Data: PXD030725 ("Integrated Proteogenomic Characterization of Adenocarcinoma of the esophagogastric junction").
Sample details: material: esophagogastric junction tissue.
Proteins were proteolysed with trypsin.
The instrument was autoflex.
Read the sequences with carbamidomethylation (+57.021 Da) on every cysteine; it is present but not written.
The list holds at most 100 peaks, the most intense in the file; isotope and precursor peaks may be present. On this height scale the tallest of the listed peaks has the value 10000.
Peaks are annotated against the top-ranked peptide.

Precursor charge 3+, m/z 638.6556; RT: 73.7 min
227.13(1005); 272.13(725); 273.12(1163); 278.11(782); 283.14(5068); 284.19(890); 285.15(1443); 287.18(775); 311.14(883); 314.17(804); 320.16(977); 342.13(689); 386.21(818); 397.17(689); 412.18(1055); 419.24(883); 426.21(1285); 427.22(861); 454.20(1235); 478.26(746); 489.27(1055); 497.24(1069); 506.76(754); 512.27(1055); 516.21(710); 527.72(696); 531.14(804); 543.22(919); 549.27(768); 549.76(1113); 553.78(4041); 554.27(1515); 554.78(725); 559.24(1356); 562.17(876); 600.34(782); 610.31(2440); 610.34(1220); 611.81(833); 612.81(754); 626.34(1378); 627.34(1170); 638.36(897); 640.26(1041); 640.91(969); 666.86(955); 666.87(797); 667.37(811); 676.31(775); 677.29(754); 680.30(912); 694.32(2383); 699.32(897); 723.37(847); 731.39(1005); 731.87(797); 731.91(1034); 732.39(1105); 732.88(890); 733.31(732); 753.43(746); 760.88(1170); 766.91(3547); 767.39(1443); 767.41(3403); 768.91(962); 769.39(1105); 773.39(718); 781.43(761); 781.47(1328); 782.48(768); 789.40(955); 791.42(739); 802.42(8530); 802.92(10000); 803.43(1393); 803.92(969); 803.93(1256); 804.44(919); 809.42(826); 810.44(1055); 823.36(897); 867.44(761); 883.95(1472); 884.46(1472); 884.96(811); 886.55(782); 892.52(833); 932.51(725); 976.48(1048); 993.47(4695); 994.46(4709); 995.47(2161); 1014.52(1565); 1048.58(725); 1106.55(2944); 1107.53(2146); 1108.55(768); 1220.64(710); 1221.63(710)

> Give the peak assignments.
426.21 y3 +HNR | 694.32 y5 +HM | 823.36 y6 +E | 412.18 y6 2+ | 993.47 y8 +GL | 497.24 y8 2+ | 1106.55 y9 +L | 553.78 y9 2+ | 610.31 y10 2+ +I | 666.87 y11 2+ +I | 731.39 y12 2+ +E | 766.91 y13 2+ +A | 802.42 y14 2+ +A | 883.95 y15 2+ +Y | 311.14 b2 +FY | 1220.64 b11 | 677.29 y5-NH3 | 283.14 a2 | 284.19 int. ILG | 314.17 int. AEI | 667.37 y11 2+ M+1 | 767.41 y13 2+ M+1 | 802.92 y14 2+ M+1 | 884.46 y15 2+ M+1 | 884.96 y15 2+ M+2 | 994.46 y8 M+1 | 995.47 y8 M+2

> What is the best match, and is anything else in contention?
FYAAEIILGLEHMHNR
Estimated probability: 99%

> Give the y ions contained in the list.
y3, y5, y6, y8, y9, y10, y11, y12, y13, y14 and y15.

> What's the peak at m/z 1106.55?
Ion: y9. m/z: 1106.55. Corresponds to the last 9 residues (LGLEHMHNR), charge 1+.

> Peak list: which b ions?
b2 and b11.